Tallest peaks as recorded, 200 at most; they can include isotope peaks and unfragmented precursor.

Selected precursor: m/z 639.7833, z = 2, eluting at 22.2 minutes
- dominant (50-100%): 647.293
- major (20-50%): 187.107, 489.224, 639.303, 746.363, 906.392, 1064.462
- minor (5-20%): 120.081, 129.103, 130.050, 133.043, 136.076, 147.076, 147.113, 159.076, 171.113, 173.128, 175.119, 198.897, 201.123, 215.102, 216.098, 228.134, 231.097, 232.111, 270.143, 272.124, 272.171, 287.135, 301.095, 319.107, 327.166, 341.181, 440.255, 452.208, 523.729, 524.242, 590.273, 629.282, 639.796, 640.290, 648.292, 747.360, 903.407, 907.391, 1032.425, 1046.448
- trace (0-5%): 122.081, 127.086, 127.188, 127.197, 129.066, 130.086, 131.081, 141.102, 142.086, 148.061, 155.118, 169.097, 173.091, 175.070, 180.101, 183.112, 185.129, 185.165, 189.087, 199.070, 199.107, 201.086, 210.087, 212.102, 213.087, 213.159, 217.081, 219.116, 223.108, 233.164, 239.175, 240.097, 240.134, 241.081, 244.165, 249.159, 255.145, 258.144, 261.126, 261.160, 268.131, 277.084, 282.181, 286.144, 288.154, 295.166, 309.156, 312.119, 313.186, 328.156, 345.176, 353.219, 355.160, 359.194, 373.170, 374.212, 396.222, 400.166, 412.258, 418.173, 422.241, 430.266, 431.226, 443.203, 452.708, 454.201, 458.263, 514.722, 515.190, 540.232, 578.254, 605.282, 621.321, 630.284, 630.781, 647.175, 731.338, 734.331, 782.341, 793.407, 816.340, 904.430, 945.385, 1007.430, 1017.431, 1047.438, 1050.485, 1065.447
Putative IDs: {"DVGTC[+57.0215]VGTGC[+57.0215]PR": "firm"}
Molecular formula: C49H83N17O19S2
Precursor error: +2.2 ppm
Share of listed intensity explained: 51%
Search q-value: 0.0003
Precursor neutral mass: 1277.552 Da
Peak labels:
ion	m/z
int(GT-CO)	131.081
imm. C(cam)	133.043
int(GT)	159.076
y(1)	175.119
a(2)	187.107
b(2)	215.102
int(GTG)	216.098
int(VGT-H2O)	240.134
y(2)-NH3	255.145
int(VGT)	258.144
b(3)	272.124
y(2)	272.171
int(GTC[+57.0215]-H2O)	301.095
int(GTC[+57.0215])	319.107
a(4)	345.176
b(4)-H2O	355.160
b(4)	373.170
int(VGTC[+57.0215])	418.173
y(4)	489.224
b(5)-H2O	515.190
y(10)-H2O²⁺	523.729
y(5)	590.273
y(6)-H2O	629.282
y(6)-H2O 13C	630.284
precursor-H2O²⁺	630.781
y(6)	647.293
y(6) 13C	648.292
y(7)	746.363
y(7) 13C	747.360
y(8)	906.392
y(8) 13C	907.391
y(9)	1007.430
y(10)-H2O	1046.448
y(10)-NH3	1047.438
y(10)	1064.462

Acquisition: The enzyme used for digestion was trypsin. Fragmentation by HCD.